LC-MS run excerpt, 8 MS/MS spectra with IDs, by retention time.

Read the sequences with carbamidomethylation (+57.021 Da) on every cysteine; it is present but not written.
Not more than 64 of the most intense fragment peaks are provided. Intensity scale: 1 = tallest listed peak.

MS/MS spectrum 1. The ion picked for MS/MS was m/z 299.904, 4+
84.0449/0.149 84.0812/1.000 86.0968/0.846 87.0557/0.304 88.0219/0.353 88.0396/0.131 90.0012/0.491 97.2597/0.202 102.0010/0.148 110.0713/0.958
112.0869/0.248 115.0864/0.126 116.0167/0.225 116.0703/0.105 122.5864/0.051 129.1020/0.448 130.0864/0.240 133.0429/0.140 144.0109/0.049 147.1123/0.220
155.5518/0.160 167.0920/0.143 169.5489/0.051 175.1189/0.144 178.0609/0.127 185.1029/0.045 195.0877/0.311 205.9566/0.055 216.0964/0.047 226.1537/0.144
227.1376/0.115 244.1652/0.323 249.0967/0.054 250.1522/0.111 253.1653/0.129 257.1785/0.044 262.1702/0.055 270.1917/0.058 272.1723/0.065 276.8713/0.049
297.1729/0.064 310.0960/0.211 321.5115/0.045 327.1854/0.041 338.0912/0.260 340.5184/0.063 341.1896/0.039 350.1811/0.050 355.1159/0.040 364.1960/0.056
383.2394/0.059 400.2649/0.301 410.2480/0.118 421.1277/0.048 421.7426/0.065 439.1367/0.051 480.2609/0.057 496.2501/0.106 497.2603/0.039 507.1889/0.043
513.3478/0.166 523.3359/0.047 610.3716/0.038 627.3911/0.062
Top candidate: CGHTNNLRPK
Confidence: confident
Modified residues: only the fixed ones | Molecular formula: C48H81N19O15S | Bonds covered: 7 of 9 | Source protein: Ubiquitin-ribosomal protein eL40 fusion protein (UBA52, P62987) | Location: 115-124
Fragment ions:
84.0449/0.149(unknown) 84.0812/1.000(immonium K-NH3) 86.0968/0.846(immonium L/I) 87.0557/0.304(immonium N) 88.0219/0.353(unknown) 88.0396/0.131(unknown) 90.0012/0.491(unknown) 97.2597/0.202(unknown) 102.0010/0.148(unknown) 110.0713/0.958(immonium H)
112.0869/0.248(immonium R-NH3) 115.0864/0.126(unknown) 116.0167/0.225(unknown) 116.0703/0.105(unknown) 122.5864/0.051(y2 2+) 129.1020/0.448(y1-H2O) 130.0864/0.240(y1-NH3) 133.0429/0.140(a1) 144.0109/0.049(unknown) 147.1123/0.220(y1)
155.5518/0.160(unknown) 167.0920/0.143(unknown) 169.5489/0.051(unknown) 175.1189/0.144(unknown) 178.0609/0.127(b3 2+) 185.1029/0.045(unknown) 195.0877/0.311(unknown) 205.9566/0.055(unknown) 216.0964/0.047(unknown) 226.1537/0.144(y2-H2O)
227.1376/0.115(y2-NH3) 244.1652/0.323(y2) 249.0967/0.054(unknown) 250.1522/0.111(unknown) 253.1653/0.129(unknown) 257.1785/0.044(y4 2+) 262.1702/0.055(unknown) 270.1917/0.058(unknown) 272.1723/0.065(unknown) 276.8713/0.049(unknown)
297.1729/0.064(unknown) 310.0960/0.211(unknown) 321.5115/0.045(unknown) 327.1854/0.041(y8 3+) 338.0912/0.260(unknown) 340.5184/0.063(unknown) 341.1896/0.039(unknown) 350.1811/0.050(unknown) 355.1159/0.040(b3) 364.1960/0.056(unknown)
383.2394/0.059(y3-NH3) 400.2649/0.301(y3) 410.2480/0.118(unknown) 421.1277/0.048(unknown) 421.7426/0.065(y7 2+) 439.1367/0.051(unknown) 480.2609/0.057(unknown) 496.2501/0.106(unknown) 497.2603/0.039(unknown) 507.1889/0.043(unknown)
513.3478/0.166(y4) 523.3359/0.047(unknown) 610.3716/0.038(y5-NH3) 627.3911/0.062(y5)

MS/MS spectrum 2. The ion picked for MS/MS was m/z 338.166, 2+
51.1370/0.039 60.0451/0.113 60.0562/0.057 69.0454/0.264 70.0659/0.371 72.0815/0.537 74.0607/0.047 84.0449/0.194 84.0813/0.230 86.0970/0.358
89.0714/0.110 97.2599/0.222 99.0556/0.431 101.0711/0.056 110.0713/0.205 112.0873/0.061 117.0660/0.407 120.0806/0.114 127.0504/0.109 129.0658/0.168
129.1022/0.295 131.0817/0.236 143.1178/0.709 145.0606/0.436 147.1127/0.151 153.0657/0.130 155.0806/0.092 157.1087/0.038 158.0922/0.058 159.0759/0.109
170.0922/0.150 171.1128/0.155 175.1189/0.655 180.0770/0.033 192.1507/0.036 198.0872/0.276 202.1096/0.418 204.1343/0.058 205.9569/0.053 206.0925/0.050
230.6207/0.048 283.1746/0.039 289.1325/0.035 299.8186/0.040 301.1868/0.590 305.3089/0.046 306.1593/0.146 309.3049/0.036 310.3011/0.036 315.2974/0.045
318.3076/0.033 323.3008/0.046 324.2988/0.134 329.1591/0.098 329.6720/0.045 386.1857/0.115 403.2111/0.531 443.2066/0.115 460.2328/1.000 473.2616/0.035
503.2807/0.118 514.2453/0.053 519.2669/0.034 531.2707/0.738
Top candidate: GSAGPMR
Confidence: confident
Modified residues: none | Molecular formula: C26H46N10O9S | Bonds covered: 5 of 6 | Source protein: RNA-binding protein 39 (RBM39, Q14498) | Location: 245-251
Fragment ions:
51.1370/0.039(unknown) 60.0451/0.113(immonium S) 60.0562/0.057(unknown) 69.0454/0.264(unknown) 70.0659/0.371(immonium P) 72.0815/0.537(unknown) 74.0607/0.047(unknown) 84.0449/0.194(unknown) 84.0813/0.230(unknown) 86.0970/0.358(unknown)
89.0714/0.110(unknown) 97.2599/0.222(unknown) 99.0556/0.431(unknown) 101.0711/0.056(internal AG-CO) 110.0713/0.205(unknown) 112.0873/0.061(immonium R-NH3) 117.0660/0.407(a2) 120.0806/0.114(unknown) 127.0504/0.109(b2-H2O) 129.0658/0.168(internal AG)
129.1022/0.295(unknown) 131.0817/0.236(internal SA-CO) 143.1178/0.709(unknown) 145.0606/0.436(b2) 147.1127/0.151(unknown) 153.0657/0.130(unknown) 155.0806/0.092(internal GP) 157.1087/0.038(y1-H2O) 158.0922/0.058(y1-NH3) 159.0759/0.109(internal SA)
170.0922/0.150(unknown) 171.1128/0.155(unknown) 175.1189/0.655(y1) 180.0770/0.033(unknown) 192.1507/0.036(unknown) 198.0872/0.276(b3-H2O) 202.1096/0.418(unknown) 204.1343/0.058(unknown) 205.9569/0.053(unknown) 206.0925/0.050(unknown)
230.6207/0.048(y4 2+) 283.1746/0.039(unknown) 289.1325/0.035(y2-NH3) 299.8186/0.040(unknown) 301.1868/0.590(unknown) 305.3089/0.046(unknown) 306.1593/0.146(y2) 309.3049/0.036(unknown) 310.3011/0.036(unknown) 315.2974/0.045(unknown)
318.3076/0.033(unknown) 323.3008/0.046(unknown) 324.2988/0.134(unknown) 329.1591/0.098(precursor-H2O 2+) 329.6720/0.045(unknown) 386.1857/0.115(y3-NH3) 403.2111/0.531(y3) 443.2066/0.115(y4-NH3) 460.2328/1.000(y4) 473.2616/0.035(unknown)
503.2807/0.118(unknown) 514.2453/0.053(y5-NH3) 519.2669/0.034(unknown) 531.2707/0.738(y5)

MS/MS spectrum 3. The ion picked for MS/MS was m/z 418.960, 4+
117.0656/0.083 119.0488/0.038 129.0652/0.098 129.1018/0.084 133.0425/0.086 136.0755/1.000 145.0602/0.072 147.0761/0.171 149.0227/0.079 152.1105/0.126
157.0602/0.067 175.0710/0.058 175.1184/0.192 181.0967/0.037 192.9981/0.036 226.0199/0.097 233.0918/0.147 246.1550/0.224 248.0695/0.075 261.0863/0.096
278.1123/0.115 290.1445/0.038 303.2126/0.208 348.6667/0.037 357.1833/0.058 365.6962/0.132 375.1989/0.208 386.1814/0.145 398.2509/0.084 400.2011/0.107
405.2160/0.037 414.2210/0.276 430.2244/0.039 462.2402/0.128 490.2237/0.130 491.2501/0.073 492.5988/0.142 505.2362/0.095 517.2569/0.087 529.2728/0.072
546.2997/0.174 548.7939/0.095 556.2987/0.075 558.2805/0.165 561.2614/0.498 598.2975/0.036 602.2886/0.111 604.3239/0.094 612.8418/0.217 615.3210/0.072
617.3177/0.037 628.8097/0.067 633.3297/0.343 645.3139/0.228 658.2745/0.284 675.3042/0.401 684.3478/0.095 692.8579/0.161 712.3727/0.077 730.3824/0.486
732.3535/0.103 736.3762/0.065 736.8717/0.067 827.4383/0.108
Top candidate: GGSSCLRQPPSQDRK
Confidence: confident
Modified residues: only the fixed ones | Molecular formula: C66H113N25O24S | Bonds covered: 9 of 14 | Source protein: CUGBP Elav-like family member 4 (CELF4, Q9BZC1) | Location: 139-153
Fragment ions:
117.0656/0.083(unknown) 119.0488/0.038(unknown) 129.0652/0.098(unknown) 129.1018/0.084(y1-H2O) 133.0425/0.086(immonium C(cam)) 136.0755/1.000(unknown) 145.0602/0.072(unknown) 147.0761/0.171(unknown) 149.0227/0.079(unknown) 152.1105/0.126(y2 2+)
157.0602/0.067(unknown) 175.0710/0.058(unknown) 175.1184/0.192(unknown) 181.0967/0.037(unknown) 192.9981/0.036(unknown) 226.0199/0.097(unknown) 233.0918/0.147(unknown) 246.1550/0.224(unknown) 248.0695/0.075(unknown) 261.0863/0.096(unknown)
278.1123/0.115(unknown) 290.1445/0.038(unknown) 303.2126/0.208(y2) 348.6667/0.037(unknown) 357.1833/0.058(y6-NH3 2+) 365.6962/0.132(y6 2+) 375.1989/0.208(unknown) 386.1814/0.145(unknown) 398.2509/0.084(internal LRQ) 400.2011/0.107(unknown)
405.2160/0.037(y7-H2O 2+) 414.2210/0.276(y7 2+) 430.2244/0.039(internal CLR) 462.2402/0.128(y11 3+) 490.2237/0.130(unknown) 491.2501/0.073(y12 3+) 492.5988/0.142(unknown) 505.2362/0.095(unknown) 517.2569/0.087(internal SCLR) 529.2728/0.072(y4-NH3)
546.2997/0.174(y4) 548.7939/0.095(unknown) 556.2987/0.075(y9 2+) 558.2805/0.165(precursor 3+) 561.2614/0.498(unknown) 598.2975/0.036(unknown) 602.2886/0.111(unknown) 604.3239/0.094(y10-NH3 2+) 612.8418/0.217(y10 2+) 615.3210/0.072(y5-H2O)
617.3177/0.037(unknown) 628.8097/0.067(unknown) 633.3297/0.343(y5) 645.3139/0.228(unknown) 658.2745/0.284(unknown) 675.3042/0.401(unknown) 684.3478/0.095(y11-NH3 2+) 692.8579/0.161(y11 2+) 712.3727/0.077(y6-H2O) 730.3824/0.486(y6)
732.3535/0.103(unknown) 736.3762/0.065(y12 2+) 736.8717/0.067(y12 2+ M+1) 827.4383/0.108(y7)
Apparently also in the isolation window: YNADEAR (2+, m/z 419.69): 175.1184 y1, 246.1550 y2, 278.1123 b2, 375.1989 y3, 490.2237 y4, 561.2614 y5, 675.3042 y6

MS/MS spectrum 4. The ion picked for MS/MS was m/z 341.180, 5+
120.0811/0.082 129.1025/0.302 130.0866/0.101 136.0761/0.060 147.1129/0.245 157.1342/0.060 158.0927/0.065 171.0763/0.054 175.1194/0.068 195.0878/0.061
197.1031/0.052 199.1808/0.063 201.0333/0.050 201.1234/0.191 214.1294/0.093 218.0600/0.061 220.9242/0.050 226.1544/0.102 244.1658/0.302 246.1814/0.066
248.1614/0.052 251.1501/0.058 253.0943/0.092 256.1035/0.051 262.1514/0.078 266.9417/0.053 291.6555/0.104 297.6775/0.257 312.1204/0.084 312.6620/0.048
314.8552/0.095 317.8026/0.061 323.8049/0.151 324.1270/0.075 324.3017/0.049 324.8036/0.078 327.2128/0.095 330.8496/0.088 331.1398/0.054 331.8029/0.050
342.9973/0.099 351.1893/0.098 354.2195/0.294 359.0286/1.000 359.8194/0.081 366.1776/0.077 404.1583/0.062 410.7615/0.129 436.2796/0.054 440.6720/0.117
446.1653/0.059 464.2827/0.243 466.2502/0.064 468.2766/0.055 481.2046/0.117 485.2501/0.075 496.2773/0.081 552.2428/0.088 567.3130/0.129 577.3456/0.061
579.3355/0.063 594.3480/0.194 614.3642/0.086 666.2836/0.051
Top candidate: DLHDANTDLIGRHPK
Confidence: confident
Modified residues: none | Molecular formula: C72H116N24O24 | Bonds covered: 10 of 14 | Source protein: Monocarboxylate transporter 1 (SLC16A1, P53985) | Location: 225-239
Fragment ions:
120.0811/0.082(unknown) 129.1025/0.302(y1-H2O) 130.0866/0.101(y1-NH3) 136.0761/0.060(unknown) 147.1129/0.245(y1) 157.1342/0.060(unknown) 158.0927/0.065(unknown) 171.0763/0.054(unknown) 175.1194/0.068(unknown) 195.0878/0.061(unknown)
197.1031/0.052(unknown) 199.1808/0.063(unknown) 201.0333/0.050(unknown) 201.1234/0.191(a2) 214.1294/0.093(unknown) 218.0600/0.061(unknown) 220.9242/0.050(unknown) 226.1544/0.102(y2-H2O) 244.1658/0.302(y2) 246.1814/0.066(unknown)
248.1614/0.052(unknown) 251.1501/0.058(unknown) 253.0943/0.092(unknown) 256.1035/0.051(unknown) 262.1514/0.078(unknown) 266.9417/0.053(unknown) 291.6555/0.104(unknown) 297.6775/0.257(y5 2+) 312.1204/0.084(unknown) 312.6620/0.048(unknown)
314.8552/0.095(unknown) 317.8026/0.061(unknown) 323.8049/0.151(unknown) 324.1270/0.075(unknown) 324.3017/0.049(unknown) 324.8036/0.078(unknown) 327.2128/0.095(internal IGR) 330.8496/0.088(unknown) 331.1398/0.054(unknown) 331.8029/0.050(unknown)
342.9973/0.099(unknown) 351.1893/0.098(internal GRH) 354.2195/0.294(y6 2+) 359.0286/1.000(unknown) 359.8194/0.081(unknown) 366.1776/0.077(b3) 404.1583/0.062(unknown) 410.7615/0.129(y7 2+) 436.2796/0.054(unknown) 440.6720/0.117(unknown)
446.1653/0.059(unknown) 464.2827/0.243(unknown) 466.2502/0.064(unknown) 468.2766/0.055(y8 2+) 481.2046/0.117(b4) 485.2501/0.075(unknown) 496.2773/0.081(unknown) 552.2428/0.088(b5) 567.3130/0.129(y10-NH3 2+) 577.3456/0.061(unknown)
579.3355/0.063(unknown) 594.3480/0.194(y5) 614.3642/0.086(unknown) 666.2836/0.051(b6)

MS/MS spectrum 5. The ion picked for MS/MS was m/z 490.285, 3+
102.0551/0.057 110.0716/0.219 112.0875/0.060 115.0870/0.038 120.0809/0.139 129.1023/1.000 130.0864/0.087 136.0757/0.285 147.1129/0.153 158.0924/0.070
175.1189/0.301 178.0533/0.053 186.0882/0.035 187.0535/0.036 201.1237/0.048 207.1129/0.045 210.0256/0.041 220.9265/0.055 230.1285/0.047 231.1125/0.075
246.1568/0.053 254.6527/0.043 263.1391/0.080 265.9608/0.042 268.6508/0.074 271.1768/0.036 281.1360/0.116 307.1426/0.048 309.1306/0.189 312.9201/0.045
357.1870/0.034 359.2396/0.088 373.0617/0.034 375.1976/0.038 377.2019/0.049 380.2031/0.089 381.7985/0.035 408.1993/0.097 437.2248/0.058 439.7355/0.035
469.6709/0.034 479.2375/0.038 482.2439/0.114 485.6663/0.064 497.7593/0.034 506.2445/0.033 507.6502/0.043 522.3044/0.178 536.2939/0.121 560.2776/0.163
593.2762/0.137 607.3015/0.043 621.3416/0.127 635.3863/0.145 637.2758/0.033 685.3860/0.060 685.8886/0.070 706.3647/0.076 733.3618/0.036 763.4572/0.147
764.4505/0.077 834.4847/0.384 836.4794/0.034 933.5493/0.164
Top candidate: VKGGGHVAQIYAIR
Confidence: confident
Modified residues: none | Molecular formula: C66H109N21O17 | Bonds covered: 8 of 13 | Source protein: Small ribosomal subunit protein uS9 (RPS16, P62249) | Location: 72-85
Fragment ions:
102.0551/0.057(unknown) 110.0716/0.219(immonium H) 112.0875/0.060(immonium R-NH3) 115.0870/0.038(unknown) 120.0809/0.139(unknown) 129.1023/1.000(unknown) 130.0864/0.087(unknown) 136.0757/0.285(immonium Y) 147.1129/0.153(unknown) 158.0924/0.070(y1-NH3)
175.1189/0.301(y1) 178.0533/0.053(unknown) 186.0882/0.035(unknown) 187.0535/0.036(unknown) 201.1237/0.048(unknown) 207.1129/0.045(unknown) 210.0256/0.041(unknown) 220.9265/0.055(unknown) 230.1285/0.047(unknown) 231.1125/0.075(unknown)
246.1568/0.053(unknown) 254.6527/0.043(unknown) 263.1391/0.080(unknown) 265.9608/0.042(unknown) 268.6508/0.074(b6 2+) 271.1768/0.036(y2-NH3) 281.1360/0.116(unknown) 307.1426/0.048(unknown) 309.1306/0.189(internal GGGH) 312.9201/0.045(unknown)
357.1870/0.034(unknown) 359.2396/0.088(y3) 373.0617/0.034(unknown) 375.1976/0.038(unknown) 377.2019/0.049(unknown) 380.2031/0.089(unknown) 381.7985/0.035(unknown) 408.1993/0.097(unknown) 437.2248/0.058(unknown) 439.7355/0.035(unknown)
469.6709/0.034(unknown) 479.2375/0.038(unknown) 482.2439/0.114(unknown) 485.6663/0.064(unknown) 497.7593/0.034(unknown) 506.2445/0.033(unknown) 507.6502/0.043(unknown) 522.3044/0.178(y4) 536.2939/0.121(b6) 560.2776/0.163(unknown)
593.2762/0.137(unknown) 607.3015/0.043(unknown) 621.3416/0.127(y12 2+) 635.3863/0.145(y5) 637.2758/0.033(unknown) 685.3860/0.060(y13 2+) 685.8886/0.070(y13 2+ M+1) 706.3647/0.076(unknown) 733.3618/0.036(unknown) 763.4572/0.147(unknown)
764.4505/0.077(unknown) 834.4847/0.384(y7) 836.4794/0.034(unknown) 933.5493/0.164(y8)

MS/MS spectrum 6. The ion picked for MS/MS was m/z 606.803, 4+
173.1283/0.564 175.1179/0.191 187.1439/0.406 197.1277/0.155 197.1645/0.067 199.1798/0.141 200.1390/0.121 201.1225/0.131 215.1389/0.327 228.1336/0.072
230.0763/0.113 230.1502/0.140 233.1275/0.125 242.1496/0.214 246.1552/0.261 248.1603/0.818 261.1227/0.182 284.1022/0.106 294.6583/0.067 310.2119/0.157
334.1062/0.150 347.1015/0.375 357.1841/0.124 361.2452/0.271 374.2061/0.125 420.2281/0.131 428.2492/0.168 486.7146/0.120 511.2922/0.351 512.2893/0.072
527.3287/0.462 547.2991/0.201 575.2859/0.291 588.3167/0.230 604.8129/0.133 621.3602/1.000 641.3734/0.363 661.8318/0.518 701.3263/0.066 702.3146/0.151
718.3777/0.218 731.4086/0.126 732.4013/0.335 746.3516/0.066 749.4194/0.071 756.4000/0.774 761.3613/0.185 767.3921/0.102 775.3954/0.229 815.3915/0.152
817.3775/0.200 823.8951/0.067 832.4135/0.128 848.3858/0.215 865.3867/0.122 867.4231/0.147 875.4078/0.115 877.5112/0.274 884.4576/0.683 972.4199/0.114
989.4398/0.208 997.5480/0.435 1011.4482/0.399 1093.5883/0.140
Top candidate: KLGEM[Oxidation]WNNLNDSEKQPYITK
Confidence: confident
Modified residues: oxidation on M5 | Molecular formula: C106H166N28O35S | Bonds covered: 13 of 19 | Source protein: High mobility group protein B3 (HMGB3, O15347) | Location: 126-145
Fragment ions:
173.1283/0.564(unknown) 175.1179/0.191(unknown) 187.1439/0.406(unknown) 197.1277/0.155(unknown) 197.1645/0.067(unknown) 199.1798/0.141(unknown) 200.1390/0.121(unknown) 201.1225/0.131(unknown) 215.1389/0.327(unknown) 228.1336/0.072(unknown)
230.0763/0.113(unknown) 230.1502/0.140(y2-H2O) 233.1275/0.125(unknown) 242.1496/0.214(unknown) 246.1552/0.261(unknown) 248.1603/0.818(y2) 261.1227/0.182(unknown) 284.1022/0.106(unknown) 294.6583/0.067(unknown) 310.2119/0.157(unknown)
334.1062/0.150(internal GEM[Oxidation]) 347.1015/0.375(unknown) 357.1841/0.124(unknown) 361.2452/0.271(y3) 374.2061/0.125(internal PYI) 420.2281/0.131(unknown) 428.2492/0.168(b4) 486.7146/0.120(b8-NH3 2+) 511.2922/0.351(unknown) 512.2893/0.072(unknown)
527.3287/0.462(unknown) 547.2991/0.201(y9 2+) 575.2859/0.291(b5) 588.3167/0.230(unknown) 604.8129/0.133(y10 2+) 621.3602/1.000(y5) 641.3734/0.363(unknown) 661.8318/0.518(y11 2+) 701.3263/0.066(unknown) 702.3146/0.151(unknown)
718.3777/0.218(y12 2+) 731.4086/0.126(y6-H2O) 732.4013/0.335(y6-NH3) 746.3516/0.066(unknown) 749.4194/0.071(y6) 756.4000/0.774(unknown) 761.3613/0.185(b6) 767.3921/0.102(unknown) 775.3954/0.229(y13 2+) 815.3915/0.152(unknown)
817.3775/0.200(unknown) 823.8951/0.067(y14-NH3 2+) 832.4135/0.128(y14 2+) 848.3858/0.215(unknown) 865.3867/0.122(unknown) 867.4231/0.147(unknown) 875.4078/0.115(b7) 877.5112/0.274(y7) 884.4576/0.683(unknown) 972.4199/0.114(b8-NH3)
989.4398/0.208(b8) 997.5480/0.435(unknown) 1011.4482/0.399(unknown) 1093.5883/0.140(y9)

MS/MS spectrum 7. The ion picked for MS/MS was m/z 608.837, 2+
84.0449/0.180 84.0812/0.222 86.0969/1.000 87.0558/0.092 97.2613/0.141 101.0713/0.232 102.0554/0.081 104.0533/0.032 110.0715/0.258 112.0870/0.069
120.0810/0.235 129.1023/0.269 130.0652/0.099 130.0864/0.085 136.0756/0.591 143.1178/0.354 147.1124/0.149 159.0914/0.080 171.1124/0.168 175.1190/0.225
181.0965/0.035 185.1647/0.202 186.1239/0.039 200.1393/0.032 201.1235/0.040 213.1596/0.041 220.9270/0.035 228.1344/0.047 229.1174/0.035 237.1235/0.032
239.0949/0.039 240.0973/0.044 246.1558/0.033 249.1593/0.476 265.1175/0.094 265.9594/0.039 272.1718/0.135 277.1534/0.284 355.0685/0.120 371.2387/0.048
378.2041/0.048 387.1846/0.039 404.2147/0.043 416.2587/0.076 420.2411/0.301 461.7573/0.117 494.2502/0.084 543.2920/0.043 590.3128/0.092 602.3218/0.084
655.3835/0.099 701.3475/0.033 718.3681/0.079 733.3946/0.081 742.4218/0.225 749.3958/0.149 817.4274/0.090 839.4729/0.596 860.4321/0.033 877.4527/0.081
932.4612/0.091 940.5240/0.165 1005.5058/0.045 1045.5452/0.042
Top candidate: LYTPSGNIVPR
Confidence: confident
Modified residues: none | Molecular formula: C55H89N15O16 | Bonds covered: 7 of 10 | Source protein: Transmembrane protein 177 (TMEM177, Q53S58) | Location: 271-281
Fragment ions:
84.0449/0.180(unknown) 84.0812/0.222(unknown) 86.0969/1.000(immonium L/I) 87.0558/0.092(immonium N) 97.2613/0.141(unknown) 101.0713/0.232(unknown) 102.0554/0.081(unknown) 104.0533/0.032(unknown) 110.0715/0.258(unknown) 112.0870/0.069(immonium R-NH3)
120.0810/0.235(unknown) 129.1023/0.269(unknown) 130.0652/0.099(unknown) 130.0864/0.085(unknown) 136.0756/0.591(immonium Y) 143.1178/0.354(unknown) 147.1124/0.149(unknown) 159.0914/0.080(unknown) 171.1124/0.168(unknown) 175.1190/0.225(y1)
181.0965/0.035(unknown) 185.1647/0.202(internal IV-CO) 186.1239/0.039(unknown) 200.1393/0.032(internal NI-CO) 201.1235/0.040(unknown) 213.1596/0.041(internal IV) 220.9270/0.035(unknown) 228.1344/0.047(internal NI) 229.1174/0.035(unknown) 237.1235/0.032(internal YT-CO)
239.0949/0.039(unknown) 240.0973/0.044(unknown) 246.1558/0.033(unknown) 249.1593/0.476(a2) 265.1175/0.094(internal YT) 265.9594/0.039(unknown) 272.1718/0.135(y2) 277.1534/0.284(b2) 355.0685/0.120(unknown) 371.2387/0.048(y3)
378.2041/0.048(b3) 387.1846/0.039(unknown) 404.2147/0.043(unknown) 416.2587/0.076(unknown) 420.2411/0.301(y8 2+) 461.7573/0.117(y9-H2O 2+) 494.2502/0.084(unknown) 543.2920/0.043(y10-H2O 2+) 590.3128/0.092(unknown) 602.3218/0.084(unknown)
655.3835/0.099(y6) 701.3475/0.033(unknown) 718.3681/0.079(unknown) 733.3946/0.081(unknown) 742.4218/0.225(y7) 749.3958/0.149(unknown) 817.4274/0.090(unknown) 839.4729/0.596(y8) 860.4321/0.033(unknown) 877.4527/0.081(unknown)
932.4612/0.091(unknown) 940.5240/0.165(y9) 1005.5058/0.045(unknown) 1045.5452/0.042(unknown)

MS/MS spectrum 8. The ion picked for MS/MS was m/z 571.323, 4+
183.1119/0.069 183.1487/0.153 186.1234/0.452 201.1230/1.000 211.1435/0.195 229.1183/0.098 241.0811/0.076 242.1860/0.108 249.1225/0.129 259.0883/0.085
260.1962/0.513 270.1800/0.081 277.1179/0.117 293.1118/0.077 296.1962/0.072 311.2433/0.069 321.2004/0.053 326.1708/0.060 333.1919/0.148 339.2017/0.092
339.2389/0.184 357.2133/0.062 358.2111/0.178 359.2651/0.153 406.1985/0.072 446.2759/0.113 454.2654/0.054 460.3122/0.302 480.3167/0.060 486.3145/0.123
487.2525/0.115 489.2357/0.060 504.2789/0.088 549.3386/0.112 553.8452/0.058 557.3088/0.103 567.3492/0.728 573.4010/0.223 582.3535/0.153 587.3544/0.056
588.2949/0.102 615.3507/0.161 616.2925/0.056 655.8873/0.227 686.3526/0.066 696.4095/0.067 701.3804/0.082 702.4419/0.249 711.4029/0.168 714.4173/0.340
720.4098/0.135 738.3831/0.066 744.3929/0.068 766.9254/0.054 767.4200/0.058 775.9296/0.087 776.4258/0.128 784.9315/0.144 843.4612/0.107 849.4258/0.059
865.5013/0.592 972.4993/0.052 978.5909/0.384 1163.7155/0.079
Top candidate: DLKPLFEEFGKIYELTVLK
Confidence: confident
Modified residues: none | Molecular formula: C110H172N22O30 | Bonds covered: 16 of 18 | Source protein: CUGBP Elav-like family member 4 (CELF4, Q9BZC1) | Location: 69-87
Fragment ions:
183.1119/0.069(unknown) 183.1487/0.153(internal PL-CO) 186.1234/0.452(internal GK) 201.1230/1.000(a2) 211.1435/0.195(internal PL) 229.1183/0.098(b2) 241.0811/0.076(unknown) 242.1860/0.108(y2-H2O) 249.1225/0.129(internal FE-CO) 259.0883/0.085(unknown)
260.1962/0.513(y2) 270.1800/0.081(unknown) 277.1179/0.117(internal FE) 293.1118/0.077(internal YE) 296.1962/0.072(unknown) 311.2433/0.069(unknown) 321.2004/0.053(unknown) 326.1708/0.060(unknown) 333.1919/0.148(internal FGK) 339.2017/0.092(b3-H2O)
339.2389/0.184(internal LKP) 357.2133/0.062(b3) 358.2111/0.178(internal PLF) 359.2651/0.153(y3) 406.1985/0.072(internal IYE) 446.2759/0.113(internal FGKI) 454.2654/0.054(b4) 460.3122/0.302(y4) 480.3167/0.060(unknown) 486.3145/0.123(unknown)
487.2525/0.115(internal PLFE) 489.2357/0.060(unknown) 504.2789/0.088(unknown) 549.3386/0.112(b5-H2O) 553.8452/0.058(y9 2+) 557.3088/0.103(unknown) 567.3492/0.728(b5) 573.4010/0.223(y5) 582.3535/0.153(y10 2+) 587.3544/0.056(unknown)
588.2949/0.102(unknown) 615.3507/0.161(unknown) 616.2925/0.056(internal PLFEE) 655.8873/0.227(y11 2+) 686.3526/0.066(unknown) 696.4095/0.067(b6-H2O) 701.3804/0.082(unknown) 702.4419/0.249(y6) 711.4029/0.168(y12-H2O 2+) 714.4173/0.340(b6)
720.4098/0.135(y12 2+) 738.3831/0.066(unknown) 744.3929/0.068(unknown) 766.9254/0.054(unknown) 767.4200/0.058(unknown) 775.9296/0.087(y13-H2O 2+) 776.4258/0.128(y13-NH3 2+) 784.9315/0.144(y13 2+) 843.4612/0.107(b7) 849.4258/0.059(unknown)
865.5013/0.592(y7) 972.4993/0.052(b8) 978.5909/0.384(y8) 1163.7155/0.079(unknown)

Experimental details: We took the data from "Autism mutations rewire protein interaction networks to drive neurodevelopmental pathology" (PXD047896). Sample from Homo sapiens. The study maps protein-protein interactions of 100 high-confidence autism risk genes and of patient-derived missense variants by affinity purification-mass spectrometry in HEK293T cells, with follow-up in Xenopus and human forebrain organoids. Protein abundance was also measured after knockdown in neural progenitor cells. Sample details: method: Orbitrap Fusion Lumos, label-free. Peptides were generated by digestion with trypsin. Fragment ions were generated by HCD.